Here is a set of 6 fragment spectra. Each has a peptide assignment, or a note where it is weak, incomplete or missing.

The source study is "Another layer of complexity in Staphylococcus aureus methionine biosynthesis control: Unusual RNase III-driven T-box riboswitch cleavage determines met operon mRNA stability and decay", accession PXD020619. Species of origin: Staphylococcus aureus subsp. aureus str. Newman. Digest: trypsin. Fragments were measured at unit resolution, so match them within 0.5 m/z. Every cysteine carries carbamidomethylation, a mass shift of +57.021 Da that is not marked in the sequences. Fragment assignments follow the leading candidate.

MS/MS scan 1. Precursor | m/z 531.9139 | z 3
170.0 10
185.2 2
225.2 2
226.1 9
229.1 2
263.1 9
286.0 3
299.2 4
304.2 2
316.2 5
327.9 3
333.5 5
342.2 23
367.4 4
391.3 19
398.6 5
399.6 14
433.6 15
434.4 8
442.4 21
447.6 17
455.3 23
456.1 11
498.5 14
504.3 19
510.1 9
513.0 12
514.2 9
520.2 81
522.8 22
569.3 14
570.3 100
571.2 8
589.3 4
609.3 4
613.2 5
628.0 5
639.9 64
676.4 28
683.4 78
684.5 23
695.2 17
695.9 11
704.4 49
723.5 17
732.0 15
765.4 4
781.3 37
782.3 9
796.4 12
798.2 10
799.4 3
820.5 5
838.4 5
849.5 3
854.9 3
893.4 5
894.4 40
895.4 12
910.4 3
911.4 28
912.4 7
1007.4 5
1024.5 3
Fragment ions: 304.2 y2, 911.4 y6, 520.2 y7(2+), 628.0 y9(2+), 683.4 b6, 342.2 b6(2+), 765.4 y5-NH3, 893.4 y6-H2O, 684.5 b6 iso1, 912.4 y6 iso1
Top hit: PNKNTQEYWEER
How sure: low

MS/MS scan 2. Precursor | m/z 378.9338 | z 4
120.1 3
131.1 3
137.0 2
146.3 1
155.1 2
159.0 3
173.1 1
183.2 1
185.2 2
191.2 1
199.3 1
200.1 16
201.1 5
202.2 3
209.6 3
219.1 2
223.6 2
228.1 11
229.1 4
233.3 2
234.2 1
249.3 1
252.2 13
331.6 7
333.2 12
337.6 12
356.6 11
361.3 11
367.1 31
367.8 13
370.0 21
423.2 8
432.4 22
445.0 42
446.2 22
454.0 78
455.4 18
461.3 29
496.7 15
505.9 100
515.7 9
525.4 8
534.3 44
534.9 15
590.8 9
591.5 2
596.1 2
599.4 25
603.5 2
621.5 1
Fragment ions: -
Top hit: not identified

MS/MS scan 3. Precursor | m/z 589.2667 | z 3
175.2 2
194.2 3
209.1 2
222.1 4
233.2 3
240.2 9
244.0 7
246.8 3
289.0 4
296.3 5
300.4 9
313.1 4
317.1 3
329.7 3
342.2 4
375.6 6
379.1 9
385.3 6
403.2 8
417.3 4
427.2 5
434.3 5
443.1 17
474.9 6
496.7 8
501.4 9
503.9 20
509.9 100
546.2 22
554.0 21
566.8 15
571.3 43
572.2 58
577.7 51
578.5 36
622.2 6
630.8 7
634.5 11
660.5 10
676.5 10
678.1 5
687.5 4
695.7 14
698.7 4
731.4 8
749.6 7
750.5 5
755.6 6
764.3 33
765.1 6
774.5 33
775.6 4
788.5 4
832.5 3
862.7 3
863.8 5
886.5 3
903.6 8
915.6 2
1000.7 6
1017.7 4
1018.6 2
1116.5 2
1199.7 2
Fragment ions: -
Top hit: unassigned

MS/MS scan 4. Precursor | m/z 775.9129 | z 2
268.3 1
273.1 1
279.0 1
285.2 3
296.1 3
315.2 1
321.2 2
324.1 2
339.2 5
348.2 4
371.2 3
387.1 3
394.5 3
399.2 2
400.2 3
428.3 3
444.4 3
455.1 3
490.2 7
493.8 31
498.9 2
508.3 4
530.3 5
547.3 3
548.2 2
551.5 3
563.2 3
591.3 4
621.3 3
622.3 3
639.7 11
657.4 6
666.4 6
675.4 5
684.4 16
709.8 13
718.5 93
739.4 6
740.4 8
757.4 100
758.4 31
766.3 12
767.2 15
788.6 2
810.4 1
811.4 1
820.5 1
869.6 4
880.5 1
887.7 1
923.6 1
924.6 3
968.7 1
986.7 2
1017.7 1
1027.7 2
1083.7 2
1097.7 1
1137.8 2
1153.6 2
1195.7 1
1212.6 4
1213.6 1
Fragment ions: -
Top hit: no reliable match

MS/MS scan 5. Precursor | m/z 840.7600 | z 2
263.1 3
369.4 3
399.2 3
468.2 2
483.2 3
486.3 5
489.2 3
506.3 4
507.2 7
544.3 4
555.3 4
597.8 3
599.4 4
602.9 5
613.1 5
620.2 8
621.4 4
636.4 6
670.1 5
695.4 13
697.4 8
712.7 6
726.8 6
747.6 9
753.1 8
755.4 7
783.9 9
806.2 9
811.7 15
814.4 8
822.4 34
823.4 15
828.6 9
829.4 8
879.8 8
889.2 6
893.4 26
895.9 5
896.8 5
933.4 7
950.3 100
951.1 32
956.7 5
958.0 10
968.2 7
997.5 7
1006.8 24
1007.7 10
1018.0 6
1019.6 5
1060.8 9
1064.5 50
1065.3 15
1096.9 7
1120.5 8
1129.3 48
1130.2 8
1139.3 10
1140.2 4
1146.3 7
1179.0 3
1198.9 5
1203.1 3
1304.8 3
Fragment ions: -
Top hit: no peptide assigned

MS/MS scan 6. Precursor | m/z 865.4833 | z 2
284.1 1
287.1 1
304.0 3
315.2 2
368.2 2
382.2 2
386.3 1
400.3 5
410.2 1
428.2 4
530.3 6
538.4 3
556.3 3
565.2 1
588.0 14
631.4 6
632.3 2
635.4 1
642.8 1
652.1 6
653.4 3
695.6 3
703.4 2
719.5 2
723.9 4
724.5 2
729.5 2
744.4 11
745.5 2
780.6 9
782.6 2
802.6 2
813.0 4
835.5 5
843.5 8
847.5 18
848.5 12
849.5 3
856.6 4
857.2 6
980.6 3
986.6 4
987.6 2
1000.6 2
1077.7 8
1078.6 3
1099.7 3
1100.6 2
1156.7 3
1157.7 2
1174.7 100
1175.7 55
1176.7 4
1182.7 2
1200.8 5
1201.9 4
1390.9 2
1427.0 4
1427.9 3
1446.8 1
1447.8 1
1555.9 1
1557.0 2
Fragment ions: 530.3 y4, 631.4 y5, 744.4 y6, 843.5 y7, 980.6 y8, 1077.7 y9, 1174.7 y10, 588.0 y10(2+), 652.1 y11(2+), 695.6 y12(2+), 723.9 y13(2+), 780.6 y14(2+), 428.2 b5, 556.3 b6, 653.4 b7, 986.6 b10, 1099.7 b11, 1200.8 b12, 1427.0 b14, 1555.9 b15, 1156.7 y10-H2O, 538.4 b6-H2O, 1182.7 b12-H2O, 400.3 a5, 856.6 parent-H2O(2+), 632.3 y5 iso1, 745.5 y6 iso1, 987.6 b10 iso1, 1078.6 y9 iso1, 1100.6 b11 iso1, 1175.7 y10 iso1, 1201.9 b12 iso1, 1427.9 b14 iso1
Top hit: GIIGSKPPHVLTPEER
How sure: high
Modifications: none; Calculated mass: 1728.9523 Da; Mass error: -0.1 ppm; Matched intensity: 76%; Protein match: Glutamyl-aminopeptidase (NWMN_2354, A0A0H3KEZ7); Taxon: Staphylococcus aureus; Residues whose order the peaks leave open: G1-I2, P13-E14